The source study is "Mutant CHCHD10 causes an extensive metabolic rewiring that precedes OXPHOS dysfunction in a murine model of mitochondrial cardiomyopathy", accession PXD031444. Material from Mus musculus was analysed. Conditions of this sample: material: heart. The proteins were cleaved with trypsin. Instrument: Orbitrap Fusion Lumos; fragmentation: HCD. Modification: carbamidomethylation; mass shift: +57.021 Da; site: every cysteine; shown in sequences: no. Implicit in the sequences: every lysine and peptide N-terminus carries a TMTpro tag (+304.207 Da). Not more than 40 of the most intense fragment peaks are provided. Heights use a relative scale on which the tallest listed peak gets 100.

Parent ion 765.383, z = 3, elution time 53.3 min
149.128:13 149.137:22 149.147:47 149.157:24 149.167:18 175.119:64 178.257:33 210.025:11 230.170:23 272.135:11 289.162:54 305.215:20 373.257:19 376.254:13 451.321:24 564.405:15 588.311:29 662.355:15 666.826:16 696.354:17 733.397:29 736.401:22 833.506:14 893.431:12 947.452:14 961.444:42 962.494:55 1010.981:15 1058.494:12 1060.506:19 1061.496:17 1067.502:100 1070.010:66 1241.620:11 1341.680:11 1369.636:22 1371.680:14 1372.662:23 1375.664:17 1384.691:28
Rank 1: GWNACPEGRPEFSEVVR (0.99)
Elemental formula: C94[13C]7H153N27[15N]2O30S
Bond coverage: 9 of 16
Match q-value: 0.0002
From protein: Serine/threonine-protein kinase TNNI3K (Tnni3k, Q5GIG6)
Position in protein: 700-716
Measured neutral mass: 2293.127 Da
Fragment matches:
y1	175.119
intact tag	305.215
y3	373.257
y10²⁺	588.311
b3	662.355
b9²⁺	666.826
b4	733.397
y6	736.401
b5	893.431
b14²⁺	961.444
y8	962.494
b15²⁺	1010.981
b16²⁺	1060.506
y12-NH3	1384.691